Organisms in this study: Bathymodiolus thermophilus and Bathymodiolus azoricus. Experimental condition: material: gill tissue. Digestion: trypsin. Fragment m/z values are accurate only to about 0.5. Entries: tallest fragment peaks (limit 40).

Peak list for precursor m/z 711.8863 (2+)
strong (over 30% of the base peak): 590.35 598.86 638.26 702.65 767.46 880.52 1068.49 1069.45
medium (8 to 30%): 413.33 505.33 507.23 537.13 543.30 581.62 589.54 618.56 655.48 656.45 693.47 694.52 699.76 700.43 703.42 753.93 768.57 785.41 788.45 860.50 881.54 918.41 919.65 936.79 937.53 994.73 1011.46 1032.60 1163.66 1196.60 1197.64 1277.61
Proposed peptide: ILQGMIETYINK [0.99]
Elemental formula: C64H107N15O19S | Intensity explained: 60% | Backbone bonds with an ion: 8 of 11 | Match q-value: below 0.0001 | Observed mass: 1421.758 Da
Explained peaks: [(537.13, "y_4"), (543.30, "b_5"), (598.86, "y_10++"), (638.26, "y_5"), (655.48, "y_11++"), (656.45, "b_6"), (702.65, "precursor-H2O++"), (767.46, "y_6"), (768.57, "y_6 M+1"), (785.41, "b_7"), (880.52, "y_7"), (881.54, "y_7 M+1"), (1011.46, "y_8"), (1032.60, "b_9-NH3"), (1068.49, "y_9"), (1069.45, "y_9 M+1"), (1196.60, "y_10"), (1197.64, "y_10 M+1")]